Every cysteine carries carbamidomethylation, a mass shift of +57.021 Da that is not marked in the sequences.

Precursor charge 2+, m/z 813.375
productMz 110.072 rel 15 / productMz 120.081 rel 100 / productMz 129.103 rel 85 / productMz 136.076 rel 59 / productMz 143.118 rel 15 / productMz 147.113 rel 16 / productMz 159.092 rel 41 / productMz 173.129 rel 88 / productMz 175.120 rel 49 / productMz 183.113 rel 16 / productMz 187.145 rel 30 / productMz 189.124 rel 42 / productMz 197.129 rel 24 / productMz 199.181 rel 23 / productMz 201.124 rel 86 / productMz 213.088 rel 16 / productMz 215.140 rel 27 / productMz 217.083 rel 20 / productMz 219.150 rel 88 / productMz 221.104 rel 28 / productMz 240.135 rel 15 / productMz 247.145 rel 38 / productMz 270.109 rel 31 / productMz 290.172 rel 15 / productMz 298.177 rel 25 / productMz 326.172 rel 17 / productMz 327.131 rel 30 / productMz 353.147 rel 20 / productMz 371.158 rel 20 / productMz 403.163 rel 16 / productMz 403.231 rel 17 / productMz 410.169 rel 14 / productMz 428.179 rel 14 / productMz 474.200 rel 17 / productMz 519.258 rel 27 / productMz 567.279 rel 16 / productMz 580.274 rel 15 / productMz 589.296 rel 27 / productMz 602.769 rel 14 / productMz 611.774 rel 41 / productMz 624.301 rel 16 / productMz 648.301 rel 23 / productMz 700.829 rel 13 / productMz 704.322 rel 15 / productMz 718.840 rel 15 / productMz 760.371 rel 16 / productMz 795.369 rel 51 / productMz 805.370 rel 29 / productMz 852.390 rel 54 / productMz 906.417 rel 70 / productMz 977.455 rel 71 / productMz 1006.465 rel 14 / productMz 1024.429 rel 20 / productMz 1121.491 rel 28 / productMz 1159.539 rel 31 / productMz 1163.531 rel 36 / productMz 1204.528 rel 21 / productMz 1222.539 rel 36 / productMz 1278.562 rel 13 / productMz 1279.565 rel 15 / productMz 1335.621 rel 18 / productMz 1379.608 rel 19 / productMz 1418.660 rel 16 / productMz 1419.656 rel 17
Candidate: FVTDWATTDADIDR (99%)
Calculated monoisotopic mass: 1624.7369 Da | Intensity explained: 34% | Backbone bonds with an ion: 10 of 13 | Order taken from the database: F1-V2, A10-D11, I12-D13
Peak assignments: 175.120 -> y1 | 403.231 -> y3 | 589.296 -> y5 | 704.322 -> y6 | 805.370 -> y7 | 906.417 -> y8 | 977.455 -> y9 | 1163.531 -> y10 | 1278.562 -> y11 | 1379.608 -> y12 | 247.145 -> b2 | 219.150 -> a2 | 403.163 -> internal TDW | 474.200 -> internal TDWA | 120.081 -> immonium F | 159.092 -> immonium W | 1279.565 -> y11 iso1

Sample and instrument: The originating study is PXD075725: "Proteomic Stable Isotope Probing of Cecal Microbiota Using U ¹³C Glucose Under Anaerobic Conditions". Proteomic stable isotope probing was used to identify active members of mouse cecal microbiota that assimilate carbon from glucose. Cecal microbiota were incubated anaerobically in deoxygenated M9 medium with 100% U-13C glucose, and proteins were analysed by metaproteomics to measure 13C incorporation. Sample details: organism: mouse cecal microbiota; treatment: 100% U-13C glucose labelling; medium: deoxygenated M9 medium with 0.3 g/L sodium thioglycolate; setting: anaerobic incubation. The enzyme used for digestion was trypsin. Spectra were acquired by HCD fragmentation; the instrument was Orbitrap Fusion Lumos.